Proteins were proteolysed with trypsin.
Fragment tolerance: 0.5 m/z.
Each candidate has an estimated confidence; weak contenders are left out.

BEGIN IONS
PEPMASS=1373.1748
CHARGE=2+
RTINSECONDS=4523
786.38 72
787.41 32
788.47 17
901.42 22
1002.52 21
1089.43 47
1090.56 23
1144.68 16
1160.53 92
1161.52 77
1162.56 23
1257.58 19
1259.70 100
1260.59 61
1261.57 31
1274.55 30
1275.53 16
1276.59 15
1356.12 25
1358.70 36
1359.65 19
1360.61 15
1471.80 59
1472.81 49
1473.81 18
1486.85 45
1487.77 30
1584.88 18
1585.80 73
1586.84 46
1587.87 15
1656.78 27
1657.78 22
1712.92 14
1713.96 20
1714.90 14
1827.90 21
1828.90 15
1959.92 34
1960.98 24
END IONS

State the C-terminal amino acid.
Arginine, i.e. R.

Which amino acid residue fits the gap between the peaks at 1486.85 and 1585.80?
A residue mass of 99.07, that of valine (V), matches the observed gap of 98.95.

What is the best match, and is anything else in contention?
{"NMITGAAQMDGAILVVASTDGPMPQTR": "firm"}

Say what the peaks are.
1259.70 y12; 1160.53 y11; 1585.80 b16; 786.38 y7; 1260.59 y12 iso1; 1471.80 y14; 1472.81 y14 iso1; 1089.43 y10; 1586.84 b16 iso1; 1486.85 b15; 1358.70 y13; 1959.92 b20; 1487.77 b15 iso1; 1274.55 b13; 1656.78 b17; 1960.98 b20 iso1; 901.42 y8 or b9-NH3; 1657.78 b17 iso1; 1002.52 y9; 1827.90 y18; 1359.65 y13 iso1; 1257.58 b13-NH3; 1584.88 y15; 1275.53 b13 iso1; 1828.90 y18 iso1; 1712.92 y17